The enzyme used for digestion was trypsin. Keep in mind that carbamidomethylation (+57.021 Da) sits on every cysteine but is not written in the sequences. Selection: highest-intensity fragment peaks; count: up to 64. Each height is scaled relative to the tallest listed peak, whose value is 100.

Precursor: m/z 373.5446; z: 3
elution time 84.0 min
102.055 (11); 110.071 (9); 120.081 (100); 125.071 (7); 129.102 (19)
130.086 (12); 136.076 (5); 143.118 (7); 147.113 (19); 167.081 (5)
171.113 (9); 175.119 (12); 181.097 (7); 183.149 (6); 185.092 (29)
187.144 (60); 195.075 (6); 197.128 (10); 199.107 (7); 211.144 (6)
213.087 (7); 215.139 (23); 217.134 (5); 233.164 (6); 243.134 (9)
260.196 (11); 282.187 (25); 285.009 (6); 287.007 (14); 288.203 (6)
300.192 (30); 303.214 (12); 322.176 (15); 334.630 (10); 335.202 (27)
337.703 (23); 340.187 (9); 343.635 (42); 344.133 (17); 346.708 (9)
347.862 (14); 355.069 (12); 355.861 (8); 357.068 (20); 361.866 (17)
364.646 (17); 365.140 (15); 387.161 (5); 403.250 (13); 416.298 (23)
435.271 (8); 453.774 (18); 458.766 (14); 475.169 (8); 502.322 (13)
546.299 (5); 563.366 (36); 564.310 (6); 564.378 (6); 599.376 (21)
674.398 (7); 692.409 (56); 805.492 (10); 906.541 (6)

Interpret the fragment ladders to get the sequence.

Since the precursor at m/z 373.5446 has charge 3+, its neutral mass is 1117.612 Da.

Series: y; read from: C-terminus; start: water plus a proton (19.018):
y1 147.113: +128.095 = K
y2 303.214: +156.101 = R
y3 416.298: +113.084 = L/I
y4 563.366: +147.068 = F
y5 692.409: +129.043 = E
y6 805.492: +113.083 = L/I
y7 906.541: +101.049 = T
Gap between the last y ion and the whole peptide (MH+): 212.08 = maybe D + P; order not shown

From these steps alone: [212.08]TLEFLRK. I and L are not distinguished.

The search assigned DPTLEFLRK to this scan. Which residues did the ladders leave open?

DP weighs 212.080, for the gap of 212.08.
The peptide's calculated mass is 1117.613 Da.

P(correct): 99%
Peak labels:
- 102.055: imm. E
- 120.081: imm. F
- 129.102: y1-H2O
- 130.086: y1-NH3
- 147.113: y1
- 171.113: int. PT-CO
- 181.097: int. PT-H2O
- 185.092: a2
- 187.144: int. TL-CO
- 195.075: b2-H2O
- 197.128: int. TL-H2O
- 199.107: int. PT
- 213.087: b2
- 215.139: int. TL
- 243.134: int. LE
- 282.187: y4++
- 303.214: y2
- 335.202: y8+++
- 337.703: y5-H2O++
- 346.708: y5++
- 403.250: y6++
- 416.298: y3
- 453.774: y7++
- 563.366: y4
- 674.398: y5-H2O
- 692.409: y5
- 805.492: y6
- 906.541: y7